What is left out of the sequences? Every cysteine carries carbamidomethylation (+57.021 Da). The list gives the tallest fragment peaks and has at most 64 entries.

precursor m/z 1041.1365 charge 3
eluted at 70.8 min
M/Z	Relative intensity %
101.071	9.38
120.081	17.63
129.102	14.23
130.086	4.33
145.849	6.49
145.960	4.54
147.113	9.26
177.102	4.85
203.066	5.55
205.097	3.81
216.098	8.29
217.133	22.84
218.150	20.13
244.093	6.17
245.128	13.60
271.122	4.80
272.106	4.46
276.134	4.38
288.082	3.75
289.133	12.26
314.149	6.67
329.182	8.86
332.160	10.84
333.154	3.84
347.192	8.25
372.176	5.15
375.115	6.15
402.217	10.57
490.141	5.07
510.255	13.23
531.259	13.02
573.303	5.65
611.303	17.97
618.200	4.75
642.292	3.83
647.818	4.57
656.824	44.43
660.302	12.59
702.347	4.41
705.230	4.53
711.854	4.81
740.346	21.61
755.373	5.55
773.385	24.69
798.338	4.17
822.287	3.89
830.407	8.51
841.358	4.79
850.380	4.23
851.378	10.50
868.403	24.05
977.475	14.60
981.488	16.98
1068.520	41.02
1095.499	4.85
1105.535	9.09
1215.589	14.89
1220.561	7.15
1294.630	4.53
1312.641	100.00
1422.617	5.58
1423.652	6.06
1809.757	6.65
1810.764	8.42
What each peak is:
mz,ion
147.113,y1 +K
218.150,y2 +A
347.192,y3 +E
510.255,y4 +Y
611.303,y5 +T
740.346,y6 +E
868.403,y7 +Q
981.488,y8 +L
1068.520,y9 +S
1215.589,y10 +F
1312.641,y11 +P
656.824,y11^2+
289.133,b2 +CK
402.217,b3 +L
531.259,b4 +E
660.302,b5 +E
773.385,b6 +L
830.407,b7 +G
977.475,b8 +F
1105.535,b9 +Q
1220.561,b10 +D
1422.617,b12 +SD
841.358,b15^2+ +GDS
1809.757,b16 +Q
129.102,y1-H2O
130.086,y1-NH3
329.182,y3-H2O
851.378,y7-NH3
1294.630,y11-H2O
647.818,y11-H2O^2+
711.854,y12-H2O^2+
271.122,b2-H2O
272.106,b2-NH3
642.292,b5-H2O
755.373,b6-H2O
177.102,int. GF-CO
203.066,int. DS
205.097,int. GF
216.098,int. SQ
217.133,int. PF-CO
244.093,int. QD
245.128,int. PF
276.134,int. FQ
288.082,int. DGD
314.149,int. PFS-H2O
332.160,int. PFS
333.154,int. GFQ
372.176,int. LEE
375.115,int. DSDG
573.303,int. PFSLQ
702.347,int. PFSLQE
101.071,imm(Q)
120.081,imm(F)
1810.764,b16 iso1
Candidate: CKLEELGFQDSDGDSQPFSLQETYEAK
Est. probability: 0.99
Mods: only the fixed ones; Formula: C134H201N33O51S; Mass error: +0.2 ppm; Intensity explained: 93%; Bond coverage: 22 of 26; Measured neutral mass: 3120.388 Da; Stretches of unproven order: C1-K2, S11-D12, G13-S15

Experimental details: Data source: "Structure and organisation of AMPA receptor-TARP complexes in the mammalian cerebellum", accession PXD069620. Source species: Sus scrofa domesticus. Conditions of this sample: material: cerebellar synaptosome AMPA receptor complexes; treatment: GluA4 nanobody (Nb74) pull-down. Digestion of the proteins employed trypsin. Which instrument and fragmentation? Q Exactive Plus and HCD.